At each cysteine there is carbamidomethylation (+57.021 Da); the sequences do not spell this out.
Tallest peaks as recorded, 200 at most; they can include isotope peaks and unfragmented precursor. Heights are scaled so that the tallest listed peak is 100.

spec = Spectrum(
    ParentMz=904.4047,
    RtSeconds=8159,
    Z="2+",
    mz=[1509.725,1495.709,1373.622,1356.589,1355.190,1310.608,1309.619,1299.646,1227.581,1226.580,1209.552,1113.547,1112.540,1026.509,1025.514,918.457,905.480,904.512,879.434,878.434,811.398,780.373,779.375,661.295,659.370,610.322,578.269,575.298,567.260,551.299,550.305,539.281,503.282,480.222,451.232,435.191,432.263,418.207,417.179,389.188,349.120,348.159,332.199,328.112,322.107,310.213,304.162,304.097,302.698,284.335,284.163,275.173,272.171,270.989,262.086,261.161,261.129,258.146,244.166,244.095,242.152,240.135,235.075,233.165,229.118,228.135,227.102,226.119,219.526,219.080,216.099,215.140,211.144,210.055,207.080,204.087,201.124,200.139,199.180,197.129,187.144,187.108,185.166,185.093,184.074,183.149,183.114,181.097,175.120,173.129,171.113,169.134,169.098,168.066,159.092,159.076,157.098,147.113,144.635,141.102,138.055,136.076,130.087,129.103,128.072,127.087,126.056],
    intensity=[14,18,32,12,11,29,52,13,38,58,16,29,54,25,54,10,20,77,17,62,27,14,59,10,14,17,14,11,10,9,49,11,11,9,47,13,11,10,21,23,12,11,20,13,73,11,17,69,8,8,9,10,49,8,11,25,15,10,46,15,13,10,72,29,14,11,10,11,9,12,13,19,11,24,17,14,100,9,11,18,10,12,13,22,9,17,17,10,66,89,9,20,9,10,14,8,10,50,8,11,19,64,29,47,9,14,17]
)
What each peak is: 175.120 y1 +R, 304.162 y2 +E, 451.232 y3 +F, 550.305 y4 +V, 779.375 y6 +ND, 878.434 y7 +V, 1025.514 y8 +F, 1112.540 y9 +S, 1226.580 y10 +N, 1373.622 y11 +M(+15.99), 235.075 b2 +AM(+31.99), 322.107 b3 +S, 435.191 b4 +I, 1209.552 y10-NH3, 1309.619 y11-CH4SO, 1356.589 y11-NH3, 304.097 b3-H2O, 417.179 b4-H2O, 207.080 a2, 348.159 int SIM(+15.99), 349.120 int M(+15.99)NS, 780.373 y6 M+1, 879.434 y7 M+1, 1026.509 y8 M+1, 1113.547 y9 M+1, 1227.581 y10 M+1
Possible peptides:
1) AM(+31.99)SIM(+15.99)NSFVNDVFER (prob. 90%)
PTMs: dioxidation on M2 and oxidation on M5
Molecular formula: C76H118N20O27S2
Calculated monoisotopic mass: 1806.7917 Da
Precursor mass error: +1.8 ppm
Order not shown by the fragments: A1-M2, N10-D11

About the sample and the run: Organisms in this study: Caenorhabditis elegans and Homo sapiens. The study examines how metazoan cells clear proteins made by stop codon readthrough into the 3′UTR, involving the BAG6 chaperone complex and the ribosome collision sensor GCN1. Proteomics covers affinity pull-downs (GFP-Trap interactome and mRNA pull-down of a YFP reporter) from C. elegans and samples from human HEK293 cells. Proteolysis was carried out with trypsin. Measured on Q Exactive HF (HCD).